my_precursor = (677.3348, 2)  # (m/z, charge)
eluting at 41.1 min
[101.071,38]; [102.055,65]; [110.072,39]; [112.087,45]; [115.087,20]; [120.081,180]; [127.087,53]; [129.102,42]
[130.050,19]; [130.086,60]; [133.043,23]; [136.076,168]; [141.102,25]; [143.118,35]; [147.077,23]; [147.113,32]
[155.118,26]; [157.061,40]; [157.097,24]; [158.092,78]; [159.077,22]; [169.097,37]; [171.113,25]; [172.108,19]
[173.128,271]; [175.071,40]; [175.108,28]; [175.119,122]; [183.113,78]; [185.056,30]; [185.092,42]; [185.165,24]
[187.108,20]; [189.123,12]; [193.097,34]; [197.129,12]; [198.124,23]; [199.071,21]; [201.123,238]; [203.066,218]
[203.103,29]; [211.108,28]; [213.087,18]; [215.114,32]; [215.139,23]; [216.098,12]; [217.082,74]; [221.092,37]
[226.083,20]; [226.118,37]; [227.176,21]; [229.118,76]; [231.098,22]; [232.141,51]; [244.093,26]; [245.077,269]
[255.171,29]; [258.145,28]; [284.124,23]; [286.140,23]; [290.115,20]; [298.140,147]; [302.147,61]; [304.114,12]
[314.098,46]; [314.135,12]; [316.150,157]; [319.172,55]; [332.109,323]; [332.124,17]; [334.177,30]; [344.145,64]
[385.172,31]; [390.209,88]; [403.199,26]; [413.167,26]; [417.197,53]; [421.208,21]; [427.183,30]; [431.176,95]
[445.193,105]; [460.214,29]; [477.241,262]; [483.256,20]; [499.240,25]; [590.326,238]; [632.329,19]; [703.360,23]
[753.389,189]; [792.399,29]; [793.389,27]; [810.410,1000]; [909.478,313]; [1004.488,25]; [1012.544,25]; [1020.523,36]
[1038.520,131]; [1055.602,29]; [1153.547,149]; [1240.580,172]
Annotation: 175.12: y1 +R, 232.14: y2 +G, 319.17: y3 +S, 390.21: y4 +A, 477.24: y5 +S, 590.33: y6 +L, 753.39: y7 +Y, 810.41: y8 +G, 909.48: y9 +V, 1038.52: y10 +E, 1153.55: y11 +D, 1240.58: y12 +S, 201.12: b2 +IS, 316.15: b3 +D, 445.19: b4 +E, 158.09: y1-NH3, 215.11: y2-NH3, 302.15: y3-NH3, 460.21: y5-NH3, 792.40: y8-H2O, 793.39: y8-NH3, 183.11: b2-H2O, 298.14: b3-H2O, 427.18: b4-H2O, 173.13: a2, 417.20: a4, 129.10: int(VG-CO), 157.10: int(VG), 159.08: int(SA), 175.07: int(SD-CO), 185.06: int(SD-H2O), 193.10: int(GY-CO), 203.07: int(SD), 211.11: int(EV-H2O), 216.10: int(ASG), 217.08: int(DE-CO), 221.09: int(GY), 229.12: int(EV), 245.08: int(DE), 286.14: int(EVG), 314.10: int(SDE-H2O), 332.11: int(SDE), 334.18: int(GYL), 344.15: int(DEV), 421.21: int(GYLS), 431.18: int(SDEV), 102.06: imm. E, 112.09: imm. R-NH3, 136.08: imm. Y
Assignment: ISDEVGYLSASGR, very strong
Explained intensity: 80%; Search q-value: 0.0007; Source protein: Band 7 protein (SEA0027, Q54704); Location: 185-197; Taxon: Synechococcus elongatus; Observed mass: 1352.655 Da; Peptide ends: one end was not made by the enzyme; Order not fixed by the main ion series: none

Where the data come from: Source species: Synechococcus elongatus PCC 7942 = FACHB-805. The enzyme used for digestion was trypsin. Mass spectrometer: Q Exactive.